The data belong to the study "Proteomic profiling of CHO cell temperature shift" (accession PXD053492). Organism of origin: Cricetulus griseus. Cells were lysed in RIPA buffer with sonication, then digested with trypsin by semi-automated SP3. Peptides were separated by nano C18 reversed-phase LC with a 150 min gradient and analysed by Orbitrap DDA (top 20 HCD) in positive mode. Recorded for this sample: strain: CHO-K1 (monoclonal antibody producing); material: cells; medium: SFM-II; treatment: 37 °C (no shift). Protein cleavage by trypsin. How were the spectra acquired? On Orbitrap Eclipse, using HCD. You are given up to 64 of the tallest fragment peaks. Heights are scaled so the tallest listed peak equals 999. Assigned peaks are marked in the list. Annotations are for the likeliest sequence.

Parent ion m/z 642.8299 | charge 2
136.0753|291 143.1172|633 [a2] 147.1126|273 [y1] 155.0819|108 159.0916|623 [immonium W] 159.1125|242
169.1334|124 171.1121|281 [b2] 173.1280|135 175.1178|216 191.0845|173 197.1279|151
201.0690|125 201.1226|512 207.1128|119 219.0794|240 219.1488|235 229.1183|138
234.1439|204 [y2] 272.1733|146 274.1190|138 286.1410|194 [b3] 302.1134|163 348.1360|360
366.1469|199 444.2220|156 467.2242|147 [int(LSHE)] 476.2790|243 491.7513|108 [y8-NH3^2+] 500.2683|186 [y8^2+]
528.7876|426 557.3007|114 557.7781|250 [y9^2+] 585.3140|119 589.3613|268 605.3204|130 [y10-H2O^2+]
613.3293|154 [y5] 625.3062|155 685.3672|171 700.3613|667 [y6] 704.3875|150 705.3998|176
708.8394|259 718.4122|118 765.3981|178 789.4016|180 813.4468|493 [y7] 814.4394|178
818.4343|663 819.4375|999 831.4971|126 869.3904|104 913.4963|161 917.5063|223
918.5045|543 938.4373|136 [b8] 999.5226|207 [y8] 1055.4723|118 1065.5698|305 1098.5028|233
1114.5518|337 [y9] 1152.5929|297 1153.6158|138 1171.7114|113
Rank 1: GLDWLSHELSK
How sure: 99%
PTMs: none; Formula: C58H89N15O18; Calculated monoisotopic mass: 1283.6510 Da; Precursor mass error: -4.5 ppm; Order not fixed by the main ion series: G1-L2, H7-E8